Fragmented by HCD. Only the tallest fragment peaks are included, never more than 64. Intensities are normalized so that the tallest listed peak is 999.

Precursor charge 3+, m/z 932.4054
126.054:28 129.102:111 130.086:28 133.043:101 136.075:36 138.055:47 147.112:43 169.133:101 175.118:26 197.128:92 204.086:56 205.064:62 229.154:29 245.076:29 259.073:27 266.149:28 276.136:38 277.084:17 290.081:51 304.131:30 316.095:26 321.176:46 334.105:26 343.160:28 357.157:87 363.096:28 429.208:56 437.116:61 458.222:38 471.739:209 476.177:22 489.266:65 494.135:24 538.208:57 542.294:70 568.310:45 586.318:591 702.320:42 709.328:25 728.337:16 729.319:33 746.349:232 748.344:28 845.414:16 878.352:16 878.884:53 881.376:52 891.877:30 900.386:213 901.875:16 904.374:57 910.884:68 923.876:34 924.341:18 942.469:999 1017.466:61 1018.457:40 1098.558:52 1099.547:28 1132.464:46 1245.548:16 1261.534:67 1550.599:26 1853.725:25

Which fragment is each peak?
147.112 (y1 +K), 321.176 (y3 +SS), 489.266 (y5 +PA), 586.318 (y6 +P), 746.349 (y7 +C[Carbamidomethyl]), 845.414 (y8 +V), 942.469 (y9 +P), 471.739 (y9(2+)), 1098.558 (y11 +GV), 429.208 (b5), 542.294 (b6 +L), 702.320 (b7 +C[Carbamidomethyl]), 904.374 (b9 +SD), 1017.466 (b10 +I), 1261.534 (b12 +DE), 1550.599 (b14 +C[Carbamidomethyl]E), 1853.725 (b17 +M[Oxidation]GV), 129.102 (y1-18), 130.086 (y1-17), 568.310 (y6-18), 728.337 (y7-18), 729.319 (y7-17), 169.133 (internal-VP-28), 197.128 (internal-VP), 205.064 (internal-M[Oxidation]G), 245.076 (internal-DE), 259.073 (internal-EM[Oxidation]-18), 266.149 (internal-PPA), 277.084 (internal-EM[Oxidation]), 290.081 (internal-EC[Carbamidomethyl]), 304.131 (internal-M[Oxidation]GV), 316.095 (internal-EM[Oxidation]G-18), 334.105 (internal-EM[Oxidation]G), 343.160 (internal-PASS), 357.157 (internal-PVC[Carbamidomethyl]), 363.096 (internal-C[Carbamidomethyl]SD), 437.116 (internal-C[Carbamidomethyl]EM[Oxidation]), 476.177 (internal-LC[Carbamidomethyl]SD), 494.135 (internal-C[Carbamidomethyl]EM[Oxidation]G), 133.043 (immonium C(cam))

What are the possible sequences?
AGDGKLC[Carbamidomethyl]SDIDEC[Carbamidomethyl]EM[Oxidation]GVPVC[Carbamidomethyl]PPASSK [99%]

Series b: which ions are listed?
b5, b6, b7, b9, b10, b12, b14 and b17.

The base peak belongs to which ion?
The identity of the m/z 942.469 peak is y9: the last 9 residues (PVCPPASSK), charge 1+.

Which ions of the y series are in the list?
y1, y3, y5, y6, y7, y8, y9 and y11.